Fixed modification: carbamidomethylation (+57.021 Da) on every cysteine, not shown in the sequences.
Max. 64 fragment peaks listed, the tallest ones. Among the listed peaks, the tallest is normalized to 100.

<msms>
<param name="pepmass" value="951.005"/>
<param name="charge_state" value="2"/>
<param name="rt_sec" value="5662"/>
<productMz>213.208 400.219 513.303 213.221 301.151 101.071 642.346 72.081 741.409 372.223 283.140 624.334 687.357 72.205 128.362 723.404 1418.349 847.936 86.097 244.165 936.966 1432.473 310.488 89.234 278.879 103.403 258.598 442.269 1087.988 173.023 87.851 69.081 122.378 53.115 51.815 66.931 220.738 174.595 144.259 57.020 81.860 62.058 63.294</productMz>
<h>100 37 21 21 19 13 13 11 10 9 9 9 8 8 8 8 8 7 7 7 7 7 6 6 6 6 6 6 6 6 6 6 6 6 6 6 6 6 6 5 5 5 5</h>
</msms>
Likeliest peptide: ATQVLEVPTFVTEQNPK [90%]
PTMs: none | Formula: C85H137N21O28 | Matched intensity: 38% | Source protein: Isochorismatase-like domain-containing protein (CNAG_02439, J9VUN0) | Position in protein: 39-55 | Protein's organism: Cryptococcus neoformans | Neutral mass: 1899.995 Da | Order not shown by the fragments: A1-Q3, P8-N15, P16-K17
Peak identities: 72.08 imm V; 86.10 imm L/I; 101.07 imm Q; 244.17 y2; 283.14 b3-H2O; 301.15 b3; 372.22 a4; 400.22 b4; 442.27 internal TQVL; 513.30 b5; 624.33 b6-H2O; 642.35 b6; 723.40 b7-H2O; 741.41 b7

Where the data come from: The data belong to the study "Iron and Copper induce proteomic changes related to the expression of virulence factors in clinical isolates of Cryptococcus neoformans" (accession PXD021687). The analysed material came from Cryptococcus neoformans VNI. Experimental condition: strain: clinical isolate 2807 (VNI); material: cytoplasmic protein extract of yeast cells; medium: minimal medium. The digesting enzyme was trypsin. Data were collected on Q Exactive HF.